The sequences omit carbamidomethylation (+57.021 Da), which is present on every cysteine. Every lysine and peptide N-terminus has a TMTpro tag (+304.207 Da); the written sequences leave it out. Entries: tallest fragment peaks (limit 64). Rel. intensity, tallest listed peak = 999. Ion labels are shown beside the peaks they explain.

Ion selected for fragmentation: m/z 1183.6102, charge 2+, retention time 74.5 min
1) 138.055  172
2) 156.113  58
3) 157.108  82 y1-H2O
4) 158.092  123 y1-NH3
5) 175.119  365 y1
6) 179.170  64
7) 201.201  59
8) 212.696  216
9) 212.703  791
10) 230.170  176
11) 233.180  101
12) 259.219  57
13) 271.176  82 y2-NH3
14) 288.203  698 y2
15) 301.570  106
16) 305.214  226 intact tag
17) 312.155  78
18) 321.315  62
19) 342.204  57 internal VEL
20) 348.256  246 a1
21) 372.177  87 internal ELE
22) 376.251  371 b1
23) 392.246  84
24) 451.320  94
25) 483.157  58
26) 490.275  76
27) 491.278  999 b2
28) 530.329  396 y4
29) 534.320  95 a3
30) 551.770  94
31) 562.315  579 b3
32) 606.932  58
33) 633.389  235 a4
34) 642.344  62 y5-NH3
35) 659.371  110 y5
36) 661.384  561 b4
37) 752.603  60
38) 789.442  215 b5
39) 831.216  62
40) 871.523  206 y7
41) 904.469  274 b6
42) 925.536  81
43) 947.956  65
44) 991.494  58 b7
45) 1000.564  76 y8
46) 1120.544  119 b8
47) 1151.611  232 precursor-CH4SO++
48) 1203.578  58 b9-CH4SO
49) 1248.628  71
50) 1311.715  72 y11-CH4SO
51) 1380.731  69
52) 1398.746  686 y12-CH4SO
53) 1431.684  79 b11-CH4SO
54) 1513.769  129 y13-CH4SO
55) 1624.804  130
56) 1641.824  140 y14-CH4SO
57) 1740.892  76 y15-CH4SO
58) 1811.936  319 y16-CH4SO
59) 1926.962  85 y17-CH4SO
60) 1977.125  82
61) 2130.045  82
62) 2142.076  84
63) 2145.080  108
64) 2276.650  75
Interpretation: ADAVQDSEM[Oxidation]VELVELEIR, probability 0.99
Modifications: oxidation on M9; Calculated mass: 2365.2007 Da; Explained intensity: 71%; Bond coverage: 14 of 17; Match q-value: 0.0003; Precursor neutral mass: 2365.206 Da; Stretches of unproven order: M9-V10, L12-V13, L15-E16

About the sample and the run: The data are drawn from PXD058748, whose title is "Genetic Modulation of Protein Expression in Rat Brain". In terms of species, the sample is from Rattus norvegicus. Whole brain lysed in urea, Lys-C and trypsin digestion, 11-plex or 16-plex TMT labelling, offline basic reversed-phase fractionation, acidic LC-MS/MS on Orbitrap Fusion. Experimental condition: material: whole brain. Proteins were proteolysed with trypsin. The mass spectrometer used was Orbitrap Fusion, with HCD as the fragmentation method.